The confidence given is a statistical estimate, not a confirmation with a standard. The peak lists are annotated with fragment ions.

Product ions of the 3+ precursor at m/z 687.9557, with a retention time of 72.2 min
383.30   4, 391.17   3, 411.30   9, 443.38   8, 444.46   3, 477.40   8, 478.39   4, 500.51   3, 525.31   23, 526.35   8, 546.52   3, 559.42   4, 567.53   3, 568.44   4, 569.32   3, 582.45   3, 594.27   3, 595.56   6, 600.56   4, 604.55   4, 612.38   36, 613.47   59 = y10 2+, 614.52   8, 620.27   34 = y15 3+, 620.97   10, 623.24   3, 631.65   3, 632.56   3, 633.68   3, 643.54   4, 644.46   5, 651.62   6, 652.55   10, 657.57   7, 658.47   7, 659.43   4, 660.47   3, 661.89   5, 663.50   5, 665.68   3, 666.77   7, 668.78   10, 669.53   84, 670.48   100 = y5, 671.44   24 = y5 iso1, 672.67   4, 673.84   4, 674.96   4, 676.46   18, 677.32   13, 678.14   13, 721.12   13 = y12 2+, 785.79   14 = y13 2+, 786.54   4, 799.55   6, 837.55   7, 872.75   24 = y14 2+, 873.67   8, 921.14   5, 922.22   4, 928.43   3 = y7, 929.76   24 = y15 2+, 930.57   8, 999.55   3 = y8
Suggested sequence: GFNC[Propionamide]ESKPEAEETC[Carbamidomethyl]FDK, 90%
Backbone bonds with an ion: 8 of 16; Observed mass: 2060.845 Da; Order taken from the database: G1-F2, S6-K7, P8-E9, T13-K17

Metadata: Source organism: Homo sapiens. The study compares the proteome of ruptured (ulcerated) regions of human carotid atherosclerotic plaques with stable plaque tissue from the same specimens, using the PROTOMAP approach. Conditions of this sample: material: carotid atherosclerotic plaque tissue; clinical group: carotid atherosclerosis; method: SDS-PAGE in-gel tryptic digest, label-free LC-MS/MS; fraction: gel band 17. Digested with trypsin. Fragmented using CID. Low-resolution MS/MS; allow 0.5 m/z on fragment masses.